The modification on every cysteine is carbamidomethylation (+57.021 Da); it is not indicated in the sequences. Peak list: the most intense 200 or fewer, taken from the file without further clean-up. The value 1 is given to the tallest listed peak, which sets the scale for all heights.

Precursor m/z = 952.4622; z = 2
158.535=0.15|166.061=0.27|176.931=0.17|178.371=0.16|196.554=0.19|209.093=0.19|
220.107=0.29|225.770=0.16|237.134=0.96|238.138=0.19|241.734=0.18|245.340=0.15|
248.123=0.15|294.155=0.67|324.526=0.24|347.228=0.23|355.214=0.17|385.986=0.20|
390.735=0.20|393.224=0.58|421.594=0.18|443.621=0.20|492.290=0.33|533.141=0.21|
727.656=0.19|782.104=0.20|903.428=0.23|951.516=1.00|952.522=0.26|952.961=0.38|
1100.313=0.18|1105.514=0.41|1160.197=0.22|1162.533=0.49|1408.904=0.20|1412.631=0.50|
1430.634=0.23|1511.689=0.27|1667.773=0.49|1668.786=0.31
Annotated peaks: {"347.23": "y3", "1105.51": "y10", "1162.53": "y11", "1412.63": "y13", "1511.69": "y14", "1667.77": "y16", "237.13": "b2", "294.16": "b3", "393.22": "b4", "492.29": "b5", "238.14": "b2 isotope", "1668.79": "y16 isotope"}
Top candidate: VHGVVSYGPAGMCNQVTK - 0.90
Mods: only the fixed ones
Share of listed intensity explained: 45%
Bond coverage: 7 of 17
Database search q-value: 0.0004
Precursor neutral mass: 1902.910 Da

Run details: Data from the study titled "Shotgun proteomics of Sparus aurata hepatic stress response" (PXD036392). The sample comes from Sparus aurata. Sample details: material: liver; trial: net handling; time: 45 days. Enzyme: trypsin. The instrument was Q Exactive.